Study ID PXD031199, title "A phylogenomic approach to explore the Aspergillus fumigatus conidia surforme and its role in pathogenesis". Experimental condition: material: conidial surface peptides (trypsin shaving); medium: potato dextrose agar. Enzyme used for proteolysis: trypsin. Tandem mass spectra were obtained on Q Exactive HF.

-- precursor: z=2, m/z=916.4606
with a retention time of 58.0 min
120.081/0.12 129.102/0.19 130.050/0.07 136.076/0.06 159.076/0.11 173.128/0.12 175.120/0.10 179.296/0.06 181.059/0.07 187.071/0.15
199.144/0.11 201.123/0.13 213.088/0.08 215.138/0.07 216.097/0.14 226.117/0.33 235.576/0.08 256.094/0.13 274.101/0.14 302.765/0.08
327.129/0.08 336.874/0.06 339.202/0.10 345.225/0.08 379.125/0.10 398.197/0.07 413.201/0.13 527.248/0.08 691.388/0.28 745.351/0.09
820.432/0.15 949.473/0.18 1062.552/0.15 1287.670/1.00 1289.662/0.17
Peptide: SAGESLPQIEEGAFAGLR
Est. probability: 0.50
Other possibilities: SAGESLPQLEEGAFAGLR 0.50
Precursor neutral mass: 1830.907 Da
Peak annotations for the first candidate: 120.081 = imm(F), 159.076 = b2, 173.128 = internal SL-CO, 175.120 = y1, 187.071 = internal GE, 201.123 = internal SL, 216.097 = b3, 226.117 = internal PQ, 256.094 = internal GES-H2O, 274.101 = internal GES, 327.129 = b4-H2O, 339.202 = internal LPQ, 345.225 = y3, 527.248 = b6-H2O, 691.388 = y7, 820.432 = y8, 949.473 = y9, 1062.552 = y10, 1287.670 = y12